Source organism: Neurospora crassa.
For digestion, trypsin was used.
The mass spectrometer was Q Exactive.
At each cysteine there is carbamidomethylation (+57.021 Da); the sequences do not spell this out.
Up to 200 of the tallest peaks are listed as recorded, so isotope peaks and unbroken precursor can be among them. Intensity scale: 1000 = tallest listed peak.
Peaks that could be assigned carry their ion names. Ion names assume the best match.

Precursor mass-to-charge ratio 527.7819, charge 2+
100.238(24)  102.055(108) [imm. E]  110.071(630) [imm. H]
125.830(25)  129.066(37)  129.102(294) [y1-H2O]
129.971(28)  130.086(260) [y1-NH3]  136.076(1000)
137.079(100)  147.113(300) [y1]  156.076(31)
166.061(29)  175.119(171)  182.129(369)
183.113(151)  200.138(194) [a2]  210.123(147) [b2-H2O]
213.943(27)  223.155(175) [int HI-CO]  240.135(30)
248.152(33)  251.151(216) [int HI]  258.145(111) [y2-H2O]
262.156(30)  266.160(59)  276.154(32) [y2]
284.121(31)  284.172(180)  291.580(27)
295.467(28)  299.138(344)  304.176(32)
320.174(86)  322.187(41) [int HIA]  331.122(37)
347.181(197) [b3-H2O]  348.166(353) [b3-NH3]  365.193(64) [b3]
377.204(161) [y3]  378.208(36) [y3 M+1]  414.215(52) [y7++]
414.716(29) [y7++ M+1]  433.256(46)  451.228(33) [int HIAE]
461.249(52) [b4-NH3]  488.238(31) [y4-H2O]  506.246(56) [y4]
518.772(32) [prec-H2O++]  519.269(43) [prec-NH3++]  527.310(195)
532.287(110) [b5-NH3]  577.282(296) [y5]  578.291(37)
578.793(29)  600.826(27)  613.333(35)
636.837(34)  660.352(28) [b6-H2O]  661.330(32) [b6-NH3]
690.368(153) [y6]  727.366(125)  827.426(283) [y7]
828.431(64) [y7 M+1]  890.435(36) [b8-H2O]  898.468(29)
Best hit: QVHIAETEK
Confidence: 99%
Modified residues: none | Elemental formula: C45H75N13O16 | Matched intensity: 57% | Protein match: 2,3-bisphosphoglycerate-independent phosphoglycerate mutase (emp-6, Q7S5B2) | Neutral mass: 1053.549 Da